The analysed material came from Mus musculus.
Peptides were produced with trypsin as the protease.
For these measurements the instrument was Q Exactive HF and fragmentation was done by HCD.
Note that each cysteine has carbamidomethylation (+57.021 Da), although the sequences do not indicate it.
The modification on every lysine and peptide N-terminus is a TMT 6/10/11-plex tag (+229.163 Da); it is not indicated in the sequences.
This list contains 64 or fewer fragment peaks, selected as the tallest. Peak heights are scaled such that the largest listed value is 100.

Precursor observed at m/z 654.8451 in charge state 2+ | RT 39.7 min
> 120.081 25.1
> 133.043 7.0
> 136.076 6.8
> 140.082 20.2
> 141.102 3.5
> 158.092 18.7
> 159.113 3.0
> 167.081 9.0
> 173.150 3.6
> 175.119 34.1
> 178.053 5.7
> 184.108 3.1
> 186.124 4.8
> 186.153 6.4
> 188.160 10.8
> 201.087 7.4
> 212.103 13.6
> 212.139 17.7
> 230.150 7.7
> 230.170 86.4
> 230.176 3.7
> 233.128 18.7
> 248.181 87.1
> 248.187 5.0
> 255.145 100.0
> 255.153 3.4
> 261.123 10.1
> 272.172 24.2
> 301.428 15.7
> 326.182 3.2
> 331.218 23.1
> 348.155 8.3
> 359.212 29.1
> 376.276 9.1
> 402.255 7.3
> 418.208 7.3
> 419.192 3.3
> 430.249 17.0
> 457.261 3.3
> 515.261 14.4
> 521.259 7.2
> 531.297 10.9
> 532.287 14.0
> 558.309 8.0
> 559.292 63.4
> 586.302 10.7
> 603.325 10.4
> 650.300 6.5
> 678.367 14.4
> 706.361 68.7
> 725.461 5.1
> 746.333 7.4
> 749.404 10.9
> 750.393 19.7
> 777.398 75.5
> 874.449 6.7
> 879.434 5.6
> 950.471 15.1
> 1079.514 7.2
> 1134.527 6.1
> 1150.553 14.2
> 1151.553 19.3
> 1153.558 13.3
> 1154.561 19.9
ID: EAEFAPYPR
Confidence: very high, 99%
Other possibilities: none
Modified residues: only the fixed ones
Elemental formula: C58[13C]4H90N13[15N]O17
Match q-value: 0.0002
Source protein: Amyloid-beta A4 precursor protein-binding family A member 1 (Apba1, B2RUJ5)
Position in protein: 256-264
Protein's organism: Mus musculus
Measured neutral mass: 1307.676 Da
Peak assignments:
> 120.081 25.1 = immonium F
> 133.043 7.0 = ?
> 136.076 6.8 = immonium Y
> 140.082 20.2 = ?
> 141.102 3.5 = ?
> 158.092 18.7 = y1-NH3
> 159.113 3.0 = ?
> 167.081 9.0 = ?
> 173.150 3.6 = ?
> 175.119 34.1 = y1
> 178.053 5.7 = ?
> 184.108 3.1 = ?
> 186.124 4.8 = ?
> 186.153 6.4 = ?
> 188.160 10.8 = ?
> 201.087 7.4 = internal AE
> 212.103 13.6 = ?
> 212.139 17.7 = ?
> 230.150 7.7 = ?
> 230.170 86.4 = cleaved tag
> 230.176 3.7 = ?
> 233.128 18.7 = internal PY-CO
> 248.181 87.1 = ?
> 248.187 5.0 = ?
> 255.145 100.0 = y2-NH3
> 255.153 3.4 = ?
> 261.123 10.1 = internal PY
> 272.172 24.2 = y2
> 301.428 15.7 = ?
> 326.182 3.2 = ?
> 331.218 23.1 = a1
> 348.155 8.3 = internal AEF
> 359.212 29.1 = b1
> 376.276 9.1 = ?
> 402.255 7.3 = a2
> 418.208 7.3 = y3-NH3
> 419.192 3.3 = internal AEFA
> 430.249 17.0 = b2
> 457.261 3.3 = ?
> 515.261 14.4 = y4-NH3
> 521.259 7.2 = ?
> 531.297 10.9 = a3
> 532.287 14.0 = y4
> 558.309 8.0 = ?
> 559.292 63.4 = b3
> 586.302 10.7 = y5-NH3
> 603.325 10.4 = y5
> 650.300 6.5 = ?
> 678.367 14.4 = a4
> 706.361 68.7 = b4
> 725.461 5.1 = ?
> 746.333 7.4 = ?
> 749.404 10.9 = a5
> 750.393 19.7 = y6
> 777.398 75.5 = b5
> 874.449 6.7 = b6
> 879.434 5.6 = y7
> 950.471 15.1 = y8
> 1079.514 7.2 = ?
> 1134.527 6.1 = ?
> 1150.553 14.2 = ?
> 1151.553 19.3 = ?
> 1153.558 13.3 = ?
> 1154.561 19.9 = ?